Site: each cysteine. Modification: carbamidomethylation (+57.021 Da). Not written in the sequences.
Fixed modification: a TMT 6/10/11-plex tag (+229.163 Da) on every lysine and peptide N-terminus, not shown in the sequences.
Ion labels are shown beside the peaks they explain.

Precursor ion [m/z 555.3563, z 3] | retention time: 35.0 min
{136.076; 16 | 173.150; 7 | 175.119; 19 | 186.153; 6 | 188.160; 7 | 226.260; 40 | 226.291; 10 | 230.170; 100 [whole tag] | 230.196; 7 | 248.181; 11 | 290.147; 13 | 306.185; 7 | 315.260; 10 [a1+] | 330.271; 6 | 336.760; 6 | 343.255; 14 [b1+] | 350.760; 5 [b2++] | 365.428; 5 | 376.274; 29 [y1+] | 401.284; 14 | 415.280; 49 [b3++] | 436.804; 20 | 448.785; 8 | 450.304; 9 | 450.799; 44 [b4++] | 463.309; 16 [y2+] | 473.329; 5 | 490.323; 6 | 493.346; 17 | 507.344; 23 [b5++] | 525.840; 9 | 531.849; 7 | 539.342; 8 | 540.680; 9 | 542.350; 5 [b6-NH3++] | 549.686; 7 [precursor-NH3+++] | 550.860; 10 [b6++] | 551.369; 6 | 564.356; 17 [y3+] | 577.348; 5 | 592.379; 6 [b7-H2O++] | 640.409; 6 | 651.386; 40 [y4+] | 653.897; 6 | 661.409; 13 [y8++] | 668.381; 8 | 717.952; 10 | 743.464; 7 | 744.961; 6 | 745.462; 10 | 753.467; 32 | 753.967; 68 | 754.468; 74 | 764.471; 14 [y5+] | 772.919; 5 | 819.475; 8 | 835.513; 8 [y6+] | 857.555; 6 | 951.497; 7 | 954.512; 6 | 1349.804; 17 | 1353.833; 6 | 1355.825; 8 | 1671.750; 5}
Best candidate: LKEAISTSK
Estimated probability: 99%
PTMs: only the fixed ones
Chemical formula: C66[13C]12H137N14[15N]3O21
Monoisotopic mass: 1663.0489 Da
Error: -1.1 ppm
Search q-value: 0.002
Organism: Homo sapiens
Order not shown by the fragments: none

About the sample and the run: Taxonomy: Homo sapiens. Conditions of this sample: strain: SaOS-2; material: osteosarcoma cells; tmt mix: MST4 overexpression and empty vector control, three replicates each. The digestion used trypsin. Instrument and fragmentation method: Orbitrap Fusion, HCD.